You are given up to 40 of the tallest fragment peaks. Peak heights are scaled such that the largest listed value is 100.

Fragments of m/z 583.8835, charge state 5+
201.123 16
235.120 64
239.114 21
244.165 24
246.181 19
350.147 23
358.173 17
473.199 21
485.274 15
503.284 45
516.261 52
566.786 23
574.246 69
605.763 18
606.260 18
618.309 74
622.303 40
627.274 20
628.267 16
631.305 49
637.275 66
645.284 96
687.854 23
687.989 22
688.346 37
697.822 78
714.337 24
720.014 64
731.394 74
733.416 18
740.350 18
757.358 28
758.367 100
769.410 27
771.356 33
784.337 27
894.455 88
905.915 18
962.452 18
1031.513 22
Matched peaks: 235.12 (internal-PH) | 239.11 (internal-TH) | 246.18 (y(2)) | 350.15 (internal-DPH) | 358.17 (internal-DKN) | 473.20 (internal-DKND) | 485.27 (y(4)-H2O) | 503.28 (y(4)) | 516.26 (y(8)++) | 566.79 (y(9)++) | 618.31 (y(5)) | 622.30 (y(10)-H2O++) | 631.31 (y(10)++) | 637.28 (internal-PHLC(pam)D) | 687.85 (y(11)++) | 697.82 (b(12)++) | 720.01 (y(17)+++) | 731.39 (y(6)) | 740.35 (b(7)-H2O) | 758.37 (b(7)) | 771.36 (b(13)++) | 894.46 (y(7)) | 905.92 (y(14)++) | 962.45 (y(15)++) | 1031.51 (y(8))
Best candidate: LATDKNDPHLC(pam)DFIETHYLN(deam)EQVK (confident)
Chemical formula: C128H195N33O43S | Calculated monoisotopic mass: 2914.3807 Da | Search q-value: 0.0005 | Organism: Homo sapiens | Precursor neutral mass: 2914.381 Da | Order not fixed by the main ion series: L1-D7, P8-H9, C11-D12, E21-Q22, V23-K24

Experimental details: Species sampled: Homo sapiens. Experimental condition: material: brain tissue, Brodmann area 39; extract: sarkosyl-insoluble fraction; clinical group: progressive supranuclear palsy. The proteins had been digested by trypsin. Instrument and fragmentation method: Q Exactive HF, HCD.